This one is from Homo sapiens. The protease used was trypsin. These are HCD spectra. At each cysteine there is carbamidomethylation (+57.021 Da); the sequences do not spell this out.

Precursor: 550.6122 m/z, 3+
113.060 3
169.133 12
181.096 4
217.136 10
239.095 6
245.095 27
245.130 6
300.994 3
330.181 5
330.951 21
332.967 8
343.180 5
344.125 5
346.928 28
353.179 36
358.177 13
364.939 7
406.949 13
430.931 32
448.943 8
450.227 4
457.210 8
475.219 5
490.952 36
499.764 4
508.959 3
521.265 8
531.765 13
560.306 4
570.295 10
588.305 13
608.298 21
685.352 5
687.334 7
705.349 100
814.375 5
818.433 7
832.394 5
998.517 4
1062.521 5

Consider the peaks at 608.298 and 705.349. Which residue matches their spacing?
Observed 97.051, residue mass 97.053, matched to proline (P).

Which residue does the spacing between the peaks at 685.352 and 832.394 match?
The interval measures 147.042 and matches methionine (M) with oxidation, residue mass 147.035.

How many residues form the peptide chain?
Peptide length = 15 residues.

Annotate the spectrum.
y4 = 450.227, y5 +A = 521.265, y6 +S = 608.298, y7 +P = 705.349, y7^2+ = 353.179, y8 +I = 818.433, y10 +PM(+15.99) = 1062.521, y10^2+ = 531.765, b2 +LM = 245.130, b4 +ET = 475.219, b5 +I = 588.305, b6 +P = 685.352, b7 +M(+15.99) = 832.394, y7-H2O = 687.334, y10-CH4SO = 998.517, y10-CH4SO^2+ = 499.764, b4-H2O = 457.210, b5-H2O = 570.295, b7-H2O = 814.375, a2 = 217.136, a5 = 560.306, int PM(+15.99) = 245.095, int IPM(+15.99) = 358.177

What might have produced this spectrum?
LMETIPM(+15.99)IPSASTSR
Confidence: very high, 99%
Other candidates: none in contention

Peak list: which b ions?
b2, b4, b5, b6 and b7.

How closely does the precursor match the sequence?
Taking 550.6128 as the calculated m/z, the error equals -1.0 ppm.